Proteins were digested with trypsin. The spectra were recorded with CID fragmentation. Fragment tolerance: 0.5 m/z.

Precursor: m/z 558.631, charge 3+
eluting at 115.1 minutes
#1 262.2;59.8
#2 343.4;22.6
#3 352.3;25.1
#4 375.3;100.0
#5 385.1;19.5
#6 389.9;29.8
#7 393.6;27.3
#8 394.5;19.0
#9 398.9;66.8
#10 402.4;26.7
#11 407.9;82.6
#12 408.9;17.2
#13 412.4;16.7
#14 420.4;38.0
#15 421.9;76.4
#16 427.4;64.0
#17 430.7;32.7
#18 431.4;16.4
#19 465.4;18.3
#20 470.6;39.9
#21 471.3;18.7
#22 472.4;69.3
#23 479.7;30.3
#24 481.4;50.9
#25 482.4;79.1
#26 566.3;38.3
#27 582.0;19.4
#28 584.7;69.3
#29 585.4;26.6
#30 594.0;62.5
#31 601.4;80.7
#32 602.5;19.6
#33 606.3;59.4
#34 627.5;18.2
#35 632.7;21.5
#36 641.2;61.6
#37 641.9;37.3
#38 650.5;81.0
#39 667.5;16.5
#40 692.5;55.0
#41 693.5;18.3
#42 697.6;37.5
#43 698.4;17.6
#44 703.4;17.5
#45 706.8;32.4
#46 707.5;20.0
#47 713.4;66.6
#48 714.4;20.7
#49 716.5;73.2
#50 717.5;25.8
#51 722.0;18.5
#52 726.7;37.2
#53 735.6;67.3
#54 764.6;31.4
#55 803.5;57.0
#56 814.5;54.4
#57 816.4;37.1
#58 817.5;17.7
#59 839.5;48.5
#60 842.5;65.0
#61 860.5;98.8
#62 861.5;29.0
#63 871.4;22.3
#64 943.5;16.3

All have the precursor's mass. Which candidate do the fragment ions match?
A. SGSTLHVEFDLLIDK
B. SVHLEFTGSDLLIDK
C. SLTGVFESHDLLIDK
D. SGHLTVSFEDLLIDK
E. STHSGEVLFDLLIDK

SVHLEFTGSDLLIDK (B). b and y ions with a match: 10 for A, 19 for B, 11 for C, 9 for D and 12 for E.

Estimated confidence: 0.99
Peak labels: {"y2": 262.2, "y3": 375.3, "y7 2+": 402.4, "b7 2+": 407.9, "y8 2+": 430.7, "b9 2+": 479.7, "y9 2+": 481.4, "b5": 566.3, "b11 2+": 594.0, "y5": 601.4, "y5 isotope": 602.5, "b12 2+": 650.5, "b13 2+": 706.8, "b6": 713.4, "b6 isotope": 714.4, "y6": 716.5, "y6 isotope": 717.5, "b14 2+": 764.6, "y7": 803.5, "b7": 814.5, "y8": 860.5, "y8 isotope": 861.5, "b8": 871.4, "y9-H2O": 943.5}